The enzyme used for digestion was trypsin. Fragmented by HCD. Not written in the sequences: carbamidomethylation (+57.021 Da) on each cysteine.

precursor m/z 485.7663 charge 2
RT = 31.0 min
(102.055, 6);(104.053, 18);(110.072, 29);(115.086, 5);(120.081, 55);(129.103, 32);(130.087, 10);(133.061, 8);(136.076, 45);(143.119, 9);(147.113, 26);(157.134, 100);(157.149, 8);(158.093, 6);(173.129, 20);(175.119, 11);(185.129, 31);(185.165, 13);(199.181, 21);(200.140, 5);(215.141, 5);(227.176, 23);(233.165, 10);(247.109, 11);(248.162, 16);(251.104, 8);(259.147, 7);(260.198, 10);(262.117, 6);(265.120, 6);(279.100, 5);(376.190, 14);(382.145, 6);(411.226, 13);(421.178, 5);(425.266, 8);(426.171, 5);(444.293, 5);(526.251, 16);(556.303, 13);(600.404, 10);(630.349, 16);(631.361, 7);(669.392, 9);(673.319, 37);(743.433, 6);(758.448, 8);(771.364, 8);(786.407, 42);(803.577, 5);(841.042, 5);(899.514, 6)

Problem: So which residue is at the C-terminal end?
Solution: K = lysine.

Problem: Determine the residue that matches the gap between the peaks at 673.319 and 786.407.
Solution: For a gap of 113.088, the match is leucine or isoleucine (L/I), with residue mass 113.084.

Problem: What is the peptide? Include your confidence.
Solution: ALLFDYTK [99%]

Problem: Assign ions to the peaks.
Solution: immonium F 120.08 | y1-H2O 129.10 | y1-NH3 130.09 | immonium Y 136.08 | y1 147.11 | a2 157.13 | b2 185.13 | int. LL-CO 199.18 | int. LL 227.18 | int. YT-H2O 247.11 | y2 248.16 | int. DY-CO 251.10 | int. YT 265.12 | int. DY 279.10 | int. LFD 376.19 | y3 411.23 | int. FDY 426.17 | y4 526.25 | y5 673.32 | y6 786.41

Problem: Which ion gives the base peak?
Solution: The peak at m/z 157.134 comes from a2, that is, the first 2 residues (AL), charge 1+, minus CO.